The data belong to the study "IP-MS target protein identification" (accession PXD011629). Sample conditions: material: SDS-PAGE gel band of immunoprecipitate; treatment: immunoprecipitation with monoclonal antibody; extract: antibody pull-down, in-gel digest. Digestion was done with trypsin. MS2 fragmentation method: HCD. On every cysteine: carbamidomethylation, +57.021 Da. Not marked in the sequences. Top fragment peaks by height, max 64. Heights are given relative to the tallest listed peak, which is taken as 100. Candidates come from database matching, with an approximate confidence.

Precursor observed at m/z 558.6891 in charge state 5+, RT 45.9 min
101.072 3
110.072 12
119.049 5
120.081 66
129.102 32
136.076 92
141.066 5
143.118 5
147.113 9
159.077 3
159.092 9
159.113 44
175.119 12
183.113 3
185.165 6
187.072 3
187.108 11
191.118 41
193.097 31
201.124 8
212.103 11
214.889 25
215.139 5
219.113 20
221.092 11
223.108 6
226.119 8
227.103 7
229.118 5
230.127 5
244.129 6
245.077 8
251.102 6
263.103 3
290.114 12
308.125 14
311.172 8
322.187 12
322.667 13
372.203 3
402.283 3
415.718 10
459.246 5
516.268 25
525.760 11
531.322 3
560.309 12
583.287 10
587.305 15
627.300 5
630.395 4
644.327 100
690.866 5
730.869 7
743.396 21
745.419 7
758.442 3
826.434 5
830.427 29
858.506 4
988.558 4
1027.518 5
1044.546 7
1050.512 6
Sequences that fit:
1) AFLDKQNQVKFGSYLGYSVGAGHFR, probability 90%
Error: +0.2 ppm; Intensity explained: 76%; Bonds covered: 11 of 24; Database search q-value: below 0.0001; Precursor neutral mass: 2788.409 Da; Order taken from the database: A1-F2, L3-V9, K10-L15, G16-Y17
Annotated peaks:
  644.33 y6
  136.08 imm Y
  120.08 imm F
  159.11 internal SV-CO
  191.12 a2
  193.10 internal GY-CO
  830.43 y8
  516.27 y4
  743.40 y7
  219.11 b2
  587.31 y5
  308.13 internal GSY
  322.67 y6^2
  110.07 imm H
  322.19 y2
  290.11 internal GSY-H2O
  175.12 y1
  221.09 internal GY
  187.11 internal SV
  525.76 y10^2
  415.72 y8^2
  201.12 internal LD-CO
  1044.55 b9
  244.13 internal DK
  223.11 internal SY-CO
  251.10 internal SY
  1050.51 y10
  627.30 y6-NH3
  459.25 y3
  229.12 internal LD
  230.13 y3^2
  1027.52 b9-NH3
  372.20 y7^2
  101.07 imm Q